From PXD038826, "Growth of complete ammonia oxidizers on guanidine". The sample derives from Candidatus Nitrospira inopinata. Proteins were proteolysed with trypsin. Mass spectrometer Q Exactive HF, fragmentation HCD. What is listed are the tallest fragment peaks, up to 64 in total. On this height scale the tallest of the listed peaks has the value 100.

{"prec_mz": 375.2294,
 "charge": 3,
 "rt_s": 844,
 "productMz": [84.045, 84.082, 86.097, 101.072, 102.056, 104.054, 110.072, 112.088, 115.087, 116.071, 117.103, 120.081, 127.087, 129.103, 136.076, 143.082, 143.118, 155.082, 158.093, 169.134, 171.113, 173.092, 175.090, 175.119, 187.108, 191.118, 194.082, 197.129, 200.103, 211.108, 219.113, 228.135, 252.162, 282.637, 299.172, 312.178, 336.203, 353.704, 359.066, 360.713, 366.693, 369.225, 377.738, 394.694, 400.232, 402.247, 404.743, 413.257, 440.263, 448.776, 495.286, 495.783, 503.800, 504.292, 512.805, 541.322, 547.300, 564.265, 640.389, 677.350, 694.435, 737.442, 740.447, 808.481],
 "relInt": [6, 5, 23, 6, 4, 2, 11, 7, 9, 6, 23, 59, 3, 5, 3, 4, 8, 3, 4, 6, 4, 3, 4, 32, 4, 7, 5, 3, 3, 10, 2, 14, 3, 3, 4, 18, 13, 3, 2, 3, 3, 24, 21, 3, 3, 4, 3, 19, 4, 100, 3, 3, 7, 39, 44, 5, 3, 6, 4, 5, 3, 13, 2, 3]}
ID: VQAAPVRLNR
Estimated confidence: firm, 99%
Next best: none found
Mods: none
Elemental formula: C48H86N18O13
Intensity explained: 63%
Bonds covered: 6 of 9
Source protein: Arginine biosynthesis bifunctional protein ArgJ (argJ, A0A0S4KVR0)
Order taken from the database: P5-R7, L8-N9
Peaks accounted for: y1+ (175.119), y3+ (402.247), y6++ (377.738), y7++ (413.257), y8++ (448.776), y9++ (512.805), b2+ (228.135), b3+ (299.172), y1-NH3+ (158.093), y4-NH3+ (541.322), y5-NH3+ (640.389), y6-NH3+ (737.442), y7-NH3+ (808.481), y7-NH3++ (404.743), y8-NH3++ (440.263), y9-NH3++ (504.292), b2-NH3+ (211.108), precursor-H2O+++ (369.225), int(AA-CO) (115.087), int(AA) (143.082), int(PV-CO) (169.134), int(PV) (197.129), int(QA) (200.103), imm Q-NH3 (84.045), imm L/I (86.097), imm Q (101.072), imm R-NH3 (112.088)